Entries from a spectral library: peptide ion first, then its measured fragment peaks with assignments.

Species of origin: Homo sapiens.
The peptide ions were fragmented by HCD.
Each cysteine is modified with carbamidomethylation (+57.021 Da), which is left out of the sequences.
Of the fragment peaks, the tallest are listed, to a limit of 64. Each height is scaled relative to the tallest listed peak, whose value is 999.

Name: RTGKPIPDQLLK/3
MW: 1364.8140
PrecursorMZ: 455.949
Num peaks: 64
116.072 38
129.103 192 y1-H2O
130.087 119 y1-NH3
136.077 183
147.114 134 y1
159.093 30
161.093 91
173.130 156
175.120 96
183.151 275 int PI-CO
185.094 38 int PD-CO
189.089 44
211.145 65 int PI
213.088 105 int PD
213.137 44 b4-H2O^2
230.114 33
244.095 45 int DQ
256.173 59
256.671 102
260.199 55 y2
270.668 395 b5^2
278.684 80
304.700 78
313.213 999
315.180 89 b3
327.211 208 b6^2
332.206 122
334.142 31
341.148 372 int PDQ
357.178 34 int DQL
357.216 177 y6^2
361.223 30
361.741 45
373.283 42 y3
426.245 166 b4-NH3
433.253 48 b8^2
441.765 32
443.276 648 b4
454.233 242 int IPDQ
484.318 47 y4-NH3
488.768 41 b9-NH3^2
490.245 122
497.280 60 b9^2
501.343 96 y4
518.244 31
524.286 45
528.367 39
536.268 41
539.323 97
540.328 126 b5
553.823 50 b10^2
554.326 53 b10^2 iso1
556.361 97
561.283 223
567.319 92 int PDQLL
616.377 91 y5
625.419 187 a6
651.297 51
653.414 144 b6
713.424 818 y6
724.346 254
764.386 36
811.380 79
826.512 37 y7
How sure: secure

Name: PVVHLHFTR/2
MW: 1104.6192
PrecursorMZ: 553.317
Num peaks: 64
110.071 184 Imm-H
129.102 26
130.086 21
147.113 25
166.060 34
169.120 27
169.133 668 a2
175.119 168 y1
185.165 31
194.901 12
197.128 807 b2
200.102 16
209.139 55 int VH-CO
220.108 51
223.155 62 int HL-CO
237.134 189 int VH
239.921 13
244.128 109
251.150 176 int HL
276.166 88 y2
285.136 18 int HF
296.197 204 b3
302.691 17
312.883 14
336.203 27 int VVH
337.193 15 y5^2
350.217 107 int VHL
364.198 103
370.195 17
396.716 17 y6-H2O^2
405.260 91 a4
405.722 554 y6^2
423.234 194 y3
433.255 196 b4
437.738 14
454.972 180
455.191 23
455.256 591 y7^2
464.966 111
477.280 21
479.977 69
490.955 51
504.791 174 y8^2
506.980 19
509.781 23
518.342 65 a5
543.267 25 y4-NH3
544.310 72 precursor-H2O^2
546.341 143 b5
560.294 792 y4
629.665 15
648.411 19
673.377 816 y5
683.396 25 b6
684.390 24
793.410 19 y6-NH3
810.435 999 y6
830.468 59 b7
858.471 26
909.503 667 y7
929.557 21
930.551 22
932.524 22
1008.571 75 y8
How sure: secure